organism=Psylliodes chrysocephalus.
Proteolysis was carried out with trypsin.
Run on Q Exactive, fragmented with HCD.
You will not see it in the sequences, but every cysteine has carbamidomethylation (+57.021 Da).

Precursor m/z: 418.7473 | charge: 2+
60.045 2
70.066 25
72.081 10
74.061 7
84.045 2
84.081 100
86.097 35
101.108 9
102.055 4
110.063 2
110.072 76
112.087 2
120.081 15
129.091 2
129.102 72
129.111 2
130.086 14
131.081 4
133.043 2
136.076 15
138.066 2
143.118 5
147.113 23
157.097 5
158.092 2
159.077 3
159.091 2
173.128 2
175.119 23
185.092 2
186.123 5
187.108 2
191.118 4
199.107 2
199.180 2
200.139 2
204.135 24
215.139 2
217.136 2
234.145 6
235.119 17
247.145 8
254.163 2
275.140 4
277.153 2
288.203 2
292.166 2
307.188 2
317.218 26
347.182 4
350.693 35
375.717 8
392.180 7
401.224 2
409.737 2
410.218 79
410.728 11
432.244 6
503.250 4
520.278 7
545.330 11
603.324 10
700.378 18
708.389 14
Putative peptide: KYLDIGK (confidence 99%)
Modifications: none | Precursor mass error: -0.4 ppm | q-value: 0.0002 | Observed mass: 835.480 Da
Fragment annotation: {"84.081": "immonium K-NH3", "129.102": "y1-H2O", "86.097": "immonium L/I", "317.218": "y3", "204.135": "y2", "147.113": "y1", "136.076": "immonium Y", "130.086": "y1-NH3", "708.389": "y6", "545.330": "y5", "101.108": "a1", "392.180": "internal YLD", "520.278": "b4", "432.244": "y4", "186.123": "y2-H2O", "275.140": "b2-NH3", "503.250": "b4-NH3", "187.108": "y2-NH3", "292.166": "b2"}